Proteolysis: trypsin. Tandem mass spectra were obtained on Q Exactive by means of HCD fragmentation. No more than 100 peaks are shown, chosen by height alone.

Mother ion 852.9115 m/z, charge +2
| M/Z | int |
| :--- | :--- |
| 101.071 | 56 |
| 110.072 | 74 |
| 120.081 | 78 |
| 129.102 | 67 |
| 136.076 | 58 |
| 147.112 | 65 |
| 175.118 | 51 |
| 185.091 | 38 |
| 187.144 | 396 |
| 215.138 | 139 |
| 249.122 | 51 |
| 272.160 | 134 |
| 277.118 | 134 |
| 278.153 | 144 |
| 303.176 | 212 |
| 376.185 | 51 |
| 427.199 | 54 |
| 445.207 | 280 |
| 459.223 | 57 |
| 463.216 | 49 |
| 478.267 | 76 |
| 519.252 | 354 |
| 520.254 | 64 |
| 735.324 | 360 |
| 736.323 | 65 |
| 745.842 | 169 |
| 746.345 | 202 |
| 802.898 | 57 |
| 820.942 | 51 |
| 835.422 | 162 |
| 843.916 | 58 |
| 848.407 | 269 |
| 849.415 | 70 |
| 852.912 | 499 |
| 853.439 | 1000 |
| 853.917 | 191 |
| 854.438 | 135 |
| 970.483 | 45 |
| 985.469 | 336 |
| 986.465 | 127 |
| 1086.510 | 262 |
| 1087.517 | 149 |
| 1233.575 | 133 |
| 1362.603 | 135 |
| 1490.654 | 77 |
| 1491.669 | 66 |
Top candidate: TIGAEFTHITDSEQR, probability 99%
Chemical formula: C72H113N21O27
Theoretical neutral mass: 1703.8115 Da
Error: -1.8 ppm
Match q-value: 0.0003
Measured neutral mass: 1703.808 Da
Residues whose order the peaks leave open: T1-I2, T10-D11, S12-E13
Peaks accounted for: 175.118 y1; 303.176 y2; 519.252 y4; 735.324 y6; 848.407 y7; 985.469 y8; 1086.510 y9; 1233.575 y10; 1362.603 y11; 745.842 y13²⁺; 215.138 b2; 272.160 b3; 970.483 b9; 187.144 a2; 843.916 precursor-H2O²⁺; 852.912 precursor²⁺; 249.122 internal FT; 277.118 internal EF; 101.071 immonium Q; 110.072 immonium H; 120.081 immonium F; 520.254 y4+i; 736.323 y6+i; 746.345 y13²⁺+i; 849.415 y7+i; 986.465 y8+i; 1087.517 y9+i